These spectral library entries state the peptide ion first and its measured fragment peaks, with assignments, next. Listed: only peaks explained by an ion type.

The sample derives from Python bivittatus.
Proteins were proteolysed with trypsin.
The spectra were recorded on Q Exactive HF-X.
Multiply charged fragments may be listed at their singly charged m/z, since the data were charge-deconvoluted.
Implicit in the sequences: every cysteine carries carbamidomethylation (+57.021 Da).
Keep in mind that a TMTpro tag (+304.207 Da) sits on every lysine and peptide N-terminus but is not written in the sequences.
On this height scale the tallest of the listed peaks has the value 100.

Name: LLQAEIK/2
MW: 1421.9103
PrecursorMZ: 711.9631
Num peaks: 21
305.21 40 whole tag
313.19 5 internal-LQA
390.30 26 a1
418.30 59 b1
442.23 3 internal-LQAE
451.32 49 y1
531.38 27 b2
564.40 21 y2
631.44 3 a3
659.44 28 b3
693.45 16 y3
730.48 16 b4
764.48 21 y4
831.53 5 a5
859.52 34 b5
874.53 3 y5-H2O
875.52 6 y5-NH3
892.54 13 y5
972.61 17 b6
1005.63 26 y6
1422.92 100 precursor
How sure: very strong

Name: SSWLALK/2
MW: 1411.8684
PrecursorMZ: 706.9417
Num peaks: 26
159.09 1 imm W
274.12 2 internal-SW
305.21 13 whole tag
364.25 4 a1
387.20 2 internal-SWL
392.25 16 b1
451.29 3 a2
451.32 36 y1
458.24 1 internal-SWLA
461.27 3 b2-H2O
479.28 14 b2
564.40 23 y2
635.44 29 y3
637.36 12 a3
647.35 5 b3-H2O
665.36 26 b3
748.53 15 y4
750.45 7 a4
760.43 1 b4-H2O
778.44 39 b4
821.48 2 a5
849.48 41 b5
944.56 1 b6-H2O
962.56 19 b6
1021.64 7 y6
1412.88 100 precursor
How sure: very strong

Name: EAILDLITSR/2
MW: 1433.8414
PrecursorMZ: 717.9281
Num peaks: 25
112.09 1 imm R-NH3
158.09 2 y1-NH3
175.12 7 y1
245.12 2 y2-NH3
262.15 2 y2
305.21 1 whole tag
342.20 1 internal-ILD
346.17 3 y3-NH3
363.20 2 y3
406.26 1 a1
434.26 7 b1
476.28 1 y4
505.29 5 b2
589.37 35 y5
618.38 7 b3
687.36 1 y6-NH3
704.39 2 y6
731.46 3 b4
817.48 3 y7
846.49 20 b5
930.56 3 y8
959.57 8 b6
1001.60 10 y9
1072.66 3 b7
1434.85 100 precursor
How sure: very strong